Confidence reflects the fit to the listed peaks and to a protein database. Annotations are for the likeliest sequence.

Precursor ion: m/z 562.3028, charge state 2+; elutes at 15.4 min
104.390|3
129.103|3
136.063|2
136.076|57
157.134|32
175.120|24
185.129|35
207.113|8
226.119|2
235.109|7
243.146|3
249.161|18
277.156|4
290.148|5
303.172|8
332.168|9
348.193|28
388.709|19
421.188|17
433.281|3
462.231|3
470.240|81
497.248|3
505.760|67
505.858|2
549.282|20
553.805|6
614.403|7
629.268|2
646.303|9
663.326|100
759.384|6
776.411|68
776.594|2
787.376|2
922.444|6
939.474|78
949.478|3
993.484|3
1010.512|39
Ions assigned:
- immonium Y, 136.076
- a2, 157.134
- y1, 175.120
- b2, 185.129
- int(AY-CO), 207.113
- int(AY), 235.109
- int(NK), 243.146
- int(YI-CO), 249.161
- int(YI), 277.156
- y2, 290.148
- y5^2, 332.168
- b3, 348.193
- y6^2, 388.709
- y3, 421.188
- y7^2, 470.240
- y8-NH3^2, 497.248
- y8^2, 505.760
- y4, 549.282
- y5-NH3, 646.303
- y5, 663.326
- y6-NH3, 759.384
- y6, 776.411
- y7-NH3, 922.444
- y7, 939.474
- b8, 949.478
- y8-NH3, 993.484
- y8, 1010.512
Proposed peptide: IAYINKMDR
Assignment confidence: high, 99%
Mods: none
Molecular formula: C49H82N14O14S
Monoisotopic mass: 1122.5856 Da
Precursor error: +4.9 ppm
Intensity explained: 94%

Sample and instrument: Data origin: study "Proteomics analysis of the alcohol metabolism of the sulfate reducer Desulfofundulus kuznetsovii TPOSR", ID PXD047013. Organism of origin: Desulfofundulus sp. TPOSR. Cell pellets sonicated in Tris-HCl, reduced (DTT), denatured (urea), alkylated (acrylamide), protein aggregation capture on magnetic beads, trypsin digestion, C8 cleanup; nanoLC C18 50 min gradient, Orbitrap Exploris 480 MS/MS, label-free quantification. Sample details: strain: TPOSR (DSM 110707); genome: GCF_011393055.1; material: cells; treatment: lactate (20 mM) as electron donor; time: mid-exponential phase. Digestion protease: trypsin. These are HCD spectra acquired on Orbitrap Exploris 480.